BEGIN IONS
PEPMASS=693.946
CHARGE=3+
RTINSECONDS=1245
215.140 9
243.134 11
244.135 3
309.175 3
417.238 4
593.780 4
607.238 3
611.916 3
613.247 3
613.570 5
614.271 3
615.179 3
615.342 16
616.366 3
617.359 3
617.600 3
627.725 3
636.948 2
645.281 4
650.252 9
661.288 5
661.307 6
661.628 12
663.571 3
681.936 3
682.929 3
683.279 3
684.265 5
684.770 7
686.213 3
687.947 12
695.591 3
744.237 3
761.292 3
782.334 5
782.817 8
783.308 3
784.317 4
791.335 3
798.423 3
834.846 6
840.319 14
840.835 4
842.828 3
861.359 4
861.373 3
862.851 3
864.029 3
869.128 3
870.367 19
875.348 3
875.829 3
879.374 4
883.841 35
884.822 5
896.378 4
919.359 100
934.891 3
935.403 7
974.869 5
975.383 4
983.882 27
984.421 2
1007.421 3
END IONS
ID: LEASDC[Carbamidomethyl]DHQQNS[Phospho]PTLER, probability 99%
Chemical formula: C79H127N26O36PS; Calculated monoisotopic mass: 2078.8365 Da; Explained intensity: 72%; Bonds covered: 10 of 16; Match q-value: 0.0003; Protein: Nicotinamide/nicotinic acid mononucleotide adenylyltransferase 1 (NMNAT1, Q9HAN9); Protein positions: 106-122; Measured neutral mass: 2078.816 Da; Residues whose order the peaks leave open: C6-D7, H8-Q10, P13-T14, L15-R17
Interpreted peaks: 919.359 is y15²⁺ | 883.841 is y14²⁺ | 983.882 is y16²⁺ | 870.367 is y15-H3PO4²⁺ | 615.342 is y5 | 840.319 is y13²⁺ | 661.628 is prec-H3PO4³⁺+i | 687.947 is prec-H2O³⁺ | 243.134 is b2 | 215.140 is a2 | 782.817 is y12²⁺ | 684.770 is b12-H3PO4²⁺+i | 834.846 is y14-H3PO4²⁺ | 661.288 is prec-H3PO4³⁺ | 974.869 is y16-H2O²⁺ | 782.334 is y6 | 684.265 is b12-H3PO4²⁺ | 645.281 is y10²⁺ | 879.374 is y7-NH3 | 975.383 is y16-NH3²⁺ | 896.378 is y7 | 417.238 is y3 | 783.308 is b14-H3PO4²⁺ | 791.335 is y13-H3PO4²⁺ | 798.423 is y7-H3PO4 | 934.891 is y16-H3PO4²⁺ | 1007.421 is y8-NH3

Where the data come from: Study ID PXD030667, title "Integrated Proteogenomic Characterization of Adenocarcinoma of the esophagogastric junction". Species sampled: Homo sapiens. Enzymatic digestion was performed using trypsin. Instrument: autoflex.